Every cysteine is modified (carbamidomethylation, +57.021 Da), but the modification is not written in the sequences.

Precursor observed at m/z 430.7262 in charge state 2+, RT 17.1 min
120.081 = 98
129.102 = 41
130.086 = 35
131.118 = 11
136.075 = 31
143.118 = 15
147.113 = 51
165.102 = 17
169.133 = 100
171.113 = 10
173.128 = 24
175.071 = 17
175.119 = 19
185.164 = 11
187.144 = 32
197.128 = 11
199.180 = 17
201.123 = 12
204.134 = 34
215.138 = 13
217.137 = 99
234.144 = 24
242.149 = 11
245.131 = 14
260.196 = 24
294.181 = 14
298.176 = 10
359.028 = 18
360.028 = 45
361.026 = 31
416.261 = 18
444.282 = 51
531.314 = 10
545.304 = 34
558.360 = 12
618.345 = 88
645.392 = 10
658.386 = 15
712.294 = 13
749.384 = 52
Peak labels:
mz,ion
175.119,y1 +R
416.261,y3 +QL
545.304,y4 +E
658.386,y5 +L
175.071,a2
Top candidate: DSLEQLR (confidence 0.90)
Modified residues: none | Precursor mass error: -2.4 ppm | Backbone bonds with an ion: 4 of 6 | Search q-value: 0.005 | Stretches of unproven order: D1-S2, Q5-L6

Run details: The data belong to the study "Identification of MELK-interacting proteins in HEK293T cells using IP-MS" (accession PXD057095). The sample was obtained from Homo sapiens. Cleavage enzyme: trypsin. Acquisition details: instrument Q Exactive HF, fragmentation HCD.